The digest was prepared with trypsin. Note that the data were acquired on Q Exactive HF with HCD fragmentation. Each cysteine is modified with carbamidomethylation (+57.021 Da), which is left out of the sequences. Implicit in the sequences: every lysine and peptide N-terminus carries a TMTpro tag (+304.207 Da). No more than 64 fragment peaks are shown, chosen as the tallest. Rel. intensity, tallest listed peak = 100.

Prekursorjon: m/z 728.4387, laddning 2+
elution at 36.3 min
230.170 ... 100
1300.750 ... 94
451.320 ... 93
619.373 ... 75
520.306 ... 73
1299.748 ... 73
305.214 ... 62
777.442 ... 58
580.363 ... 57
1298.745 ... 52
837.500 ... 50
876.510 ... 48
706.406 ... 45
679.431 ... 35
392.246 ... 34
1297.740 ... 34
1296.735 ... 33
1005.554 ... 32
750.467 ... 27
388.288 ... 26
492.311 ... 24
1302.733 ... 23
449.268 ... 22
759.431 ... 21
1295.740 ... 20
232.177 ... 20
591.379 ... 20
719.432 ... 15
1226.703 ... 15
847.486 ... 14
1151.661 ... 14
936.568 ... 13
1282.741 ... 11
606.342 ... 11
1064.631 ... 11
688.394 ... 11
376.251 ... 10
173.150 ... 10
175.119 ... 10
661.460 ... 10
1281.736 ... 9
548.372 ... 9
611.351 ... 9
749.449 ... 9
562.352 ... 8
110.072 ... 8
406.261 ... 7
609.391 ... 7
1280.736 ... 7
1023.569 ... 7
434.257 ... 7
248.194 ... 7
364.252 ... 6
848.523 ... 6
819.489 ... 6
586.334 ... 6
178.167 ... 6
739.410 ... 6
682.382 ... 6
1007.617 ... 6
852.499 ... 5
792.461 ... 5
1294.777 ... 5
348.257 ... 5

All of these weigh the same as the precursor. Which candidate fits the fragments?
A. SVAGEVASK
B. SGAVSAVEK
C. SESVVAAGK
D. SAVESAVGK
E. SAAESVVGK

SGAVSAVEK, option B. A count of matched b and y ions gives 9 for A, 15 for B, 4 for C, 5 for D and 4 for E.

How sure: 99%
Peak annotations: 305.214 -> whole tag; 364.252 -> a1+; 392.246 -> b1+; 449.268 -> b2+; 451.320 -> y1+; 492.311 -> a3+; 520.306 -> b3+; 562.352 -> y2-H2O+; 580.363 -> y2+; 591.379 -> a4+; 619.373 -> b4+; 679.431 -> y3+; 688.394 -> b5-H2O+; 706.406 -> b5+; 719.432 -> precursor-H2O++; 749.449 -> a6+; 750.467 -> y4+; 759.431 -> b6-H2O+; 777.442 -> b6+; 819.489 -> y5-H2O+; 837.500 -> y5+; 876.510 -> b7+; 936.568 -> y6+; 1005.554 -> b8+; 1064.631 -> y8+
Apparently also in the isolation window: ATELQCK, 2+, precursor 729.42. Ions: 606.342 -> b3+; 611.351 -> y2+; 739.410 -> y3+; 847.486 -> b5+; 852.499 -> y4+